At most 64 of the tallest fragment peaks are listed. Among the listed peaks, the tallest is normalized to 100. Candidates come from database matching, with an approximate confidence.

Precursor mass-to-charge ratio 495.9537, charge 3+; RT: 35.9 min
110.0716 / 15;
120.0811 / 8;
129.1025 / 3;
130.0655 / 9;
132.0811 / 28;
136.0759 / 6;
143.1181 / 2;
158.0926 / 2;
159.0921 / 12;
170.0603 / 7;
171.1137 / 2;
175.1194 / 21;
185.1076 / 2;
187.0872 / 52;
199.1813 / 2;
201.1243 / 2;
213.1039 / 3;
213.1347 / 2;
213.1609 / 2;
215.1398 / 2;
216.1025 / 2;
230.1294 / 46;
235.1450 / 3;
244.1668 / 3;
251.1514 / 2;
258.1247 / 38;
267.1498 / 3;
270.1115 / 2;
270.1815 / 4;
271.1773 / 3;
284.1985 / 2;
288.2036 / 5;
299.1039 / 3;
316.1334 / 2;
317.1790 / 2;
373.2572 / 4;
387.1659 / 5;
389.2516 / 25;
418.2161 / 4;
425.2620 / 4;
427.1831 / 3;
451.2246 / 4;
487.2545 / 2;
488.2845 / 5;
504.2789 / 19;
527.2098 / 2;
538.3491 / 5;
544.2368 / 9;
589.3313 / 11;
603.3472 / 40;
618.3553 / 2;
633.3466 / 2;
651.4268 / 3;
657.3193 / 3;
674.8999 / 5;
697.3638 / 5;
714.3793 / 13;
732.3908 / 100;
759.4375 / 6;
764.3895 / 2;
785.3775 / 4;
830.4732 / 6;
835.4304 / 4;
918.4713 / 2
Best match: HLRPEMALLHLR (highly likely, 90%)
Bond coverage: 9 of 11; Neutral mass: 1484.839 Da; Stretches of unproven order: R3-E5
Matched peaks: [(175.1194, "y1"), (288.2036, "y2"), (425.2620, "y3"), (213.1347, "y3++"), (538.3491, "y4"), (651.4268, "y5"), (618.3553, "y10++"), (674.8999, "y11++"), (251.1514, "b2"), (633.3466, "b5"), (317.1790, "b5++"), (764.3895, "b6"), (835.4304, "b7"), (418.2161, "b7++"), (158.0926, "y1-NH3"), (271.1773, "y2-NH3"), (110.0716, "Imm-H")]

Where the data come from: Digested with trypsin. Fragmentation = HCD.